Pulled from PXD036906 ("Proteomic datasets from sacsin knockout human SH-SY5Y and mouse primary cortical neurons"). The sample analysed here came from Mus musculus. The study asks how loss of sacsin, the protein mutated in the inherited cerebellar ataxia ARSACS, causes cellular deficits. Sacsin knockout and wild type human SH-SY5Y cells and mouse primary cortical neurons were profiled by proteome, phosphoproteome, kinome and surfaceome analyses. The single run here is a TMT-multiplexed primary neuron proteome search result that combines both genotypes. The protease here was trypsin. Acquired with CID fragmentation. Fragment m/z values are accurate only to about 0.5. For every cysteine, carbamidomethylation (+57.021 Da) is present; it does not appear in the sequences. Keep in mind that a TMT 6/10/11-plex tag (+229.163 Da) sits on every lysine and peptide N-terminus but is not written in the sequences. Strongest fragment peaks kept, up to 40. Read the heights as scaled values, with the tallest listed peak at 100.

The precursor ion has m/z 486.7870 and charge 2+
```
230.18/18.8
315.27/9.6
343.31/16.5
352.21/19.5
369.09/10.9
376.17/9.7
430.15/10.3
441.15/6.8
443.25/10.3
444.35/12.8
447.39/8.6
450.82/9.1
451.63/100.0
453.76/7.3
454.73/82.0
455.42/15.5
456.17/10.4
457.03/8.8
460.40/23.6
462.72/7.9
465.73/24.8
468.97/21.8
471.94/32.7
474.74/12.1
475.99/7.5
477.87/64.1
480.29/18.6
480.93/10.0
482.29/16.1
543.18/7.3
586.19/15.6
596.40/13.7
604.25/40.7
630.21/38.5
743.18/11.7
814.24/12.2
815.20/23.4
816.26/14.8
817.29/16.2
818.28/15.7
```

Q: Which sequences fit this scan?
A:
1) LSSSPPR: probable

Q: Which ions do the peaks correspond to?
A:
- 315.27: a(1)
- 343.31: b(1)
- 352.21: y(3)-NH3
- 369.09: y(3)
- 430.15: b(2)
- 477.87: precursor-H2O++
- 543.18: y(5)
- 586.19: b(4)-H2O
- 604.25: b(4)
- 630.21: y(6)

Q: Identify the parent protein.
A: Ubiquitin carboxyl-terminal hydrolase 20 (Usp20, Q8C6M1), residues 407 to 413 (not unique: other genes encoding it, 1).

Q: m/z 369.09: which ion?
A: m/z 369.09, ion y(3), the last 3 residues (PPR), charge 1+.